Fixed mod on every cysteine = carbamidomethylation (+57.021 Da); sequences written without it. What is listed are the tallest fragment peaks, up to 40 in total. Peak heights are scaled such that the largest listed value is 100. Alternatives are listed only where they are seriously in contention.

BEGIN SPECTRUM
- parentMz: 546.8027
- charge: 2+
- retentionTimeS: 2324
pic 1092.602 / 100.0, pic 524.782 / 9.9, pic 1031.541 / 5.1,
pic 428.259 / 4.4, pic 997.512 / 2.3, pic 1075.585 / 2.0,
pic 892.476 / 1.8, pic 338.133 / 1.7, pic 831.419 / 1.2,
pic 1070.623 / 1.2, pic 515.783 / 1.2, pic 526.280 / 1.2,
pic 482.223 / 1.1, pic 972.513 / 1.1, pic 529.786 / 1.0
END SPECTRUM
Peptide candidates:
  SIDTLIPVGR with a sodium ion in place of a proton (+21.982 Da) (unlocalised): tentative
Observed mass: 1091.591 Da
Marked peaks: 338.133 -> b3, 428.259 -> y4, 892.476 -> y8, 1092.602 -> precursor

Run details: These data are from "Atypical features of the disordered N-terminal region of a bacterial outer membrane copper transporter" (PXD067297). The sample was prepared from Caulobacter vibrioides NA1000. Sample details: strain: NA1000; medium: PYE. Peptides were generated by digestion with trypsin. MS used: timsTOF Pro.